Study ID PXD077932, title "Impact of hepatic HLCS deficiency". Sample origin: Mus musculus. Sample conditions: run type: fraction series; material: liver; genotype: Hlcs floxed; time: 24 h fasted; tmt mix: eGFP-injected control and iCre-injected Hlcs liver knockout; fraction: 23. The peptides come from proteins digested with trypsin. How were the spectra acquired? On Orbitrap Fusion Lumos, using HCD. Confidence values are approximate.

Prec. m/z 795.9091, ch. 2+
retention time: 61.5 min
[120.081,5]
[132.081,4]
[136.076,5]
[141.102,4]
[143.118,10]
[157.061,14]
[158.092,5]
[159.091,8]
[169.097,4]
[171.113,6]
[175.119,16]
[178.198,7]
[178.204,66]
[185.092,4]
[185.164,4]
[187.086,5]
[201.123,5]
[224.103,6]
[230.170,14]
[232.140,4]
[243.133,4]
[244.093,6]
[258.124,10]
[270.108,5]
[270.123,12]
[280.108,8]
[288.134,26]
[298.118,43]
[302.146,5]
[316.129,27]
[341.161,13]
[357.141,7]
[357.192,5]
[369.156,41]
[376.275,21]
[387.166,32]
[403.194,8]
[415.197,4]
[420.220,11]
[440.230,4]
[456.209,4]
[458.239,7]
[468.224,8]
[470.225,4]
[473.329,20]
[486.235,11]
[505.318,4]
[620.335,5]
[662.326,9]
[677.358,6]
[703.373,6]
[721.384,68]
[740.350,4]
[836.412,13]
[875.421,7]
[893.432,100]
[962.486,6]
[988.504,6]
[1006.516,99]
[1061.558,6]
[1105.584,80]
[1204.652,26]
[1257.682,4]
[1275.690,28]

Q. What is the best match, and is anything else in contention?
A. EWAVVLGDTTVTSGR
How sure: 99%

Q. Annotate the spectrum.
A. {"143.118": "int AV-CO", "158.092": "y1-NH3", "159.091": "immonium W", "171.113": "int AV", "175.119": "y1", "201.123": "int TV", "232.140": "y2", "258.124": "int WA", "288.134": "a2", "298.118": "b2-H2O", "302.146": "y3-NH3", "316.129": "b2", "357.192": "int WAV", "369.156": "b3-H2O", "387.166": "b3", "403.194": "y4-NH3", "420.220": "y4", "458.239": "a4", "468.224": "b4-H2O", "486.235": "b4", "620.335": "y6", "703.373": "y7-H2O", "721.384": "y7", "836.412": "y8", "875.421": "y9-H2O", "893.432": "y9", "988.504": "y10-H2O", "1006.516": "y10", "1105.584": "y11", "1204.652": "y12", "1257.682": "y13-H2O", "1275.690": "y13"}

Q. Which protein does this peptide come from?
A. SPRY domain-containing protein 4 (Spryd4, Q91WK1), residues 73 to 87.

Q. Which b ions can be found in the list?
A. b2, b3 and b4.

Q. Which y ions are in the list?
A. y1, y2, y4, y6, y7, y8, y9, y10, y11, y12 and y13.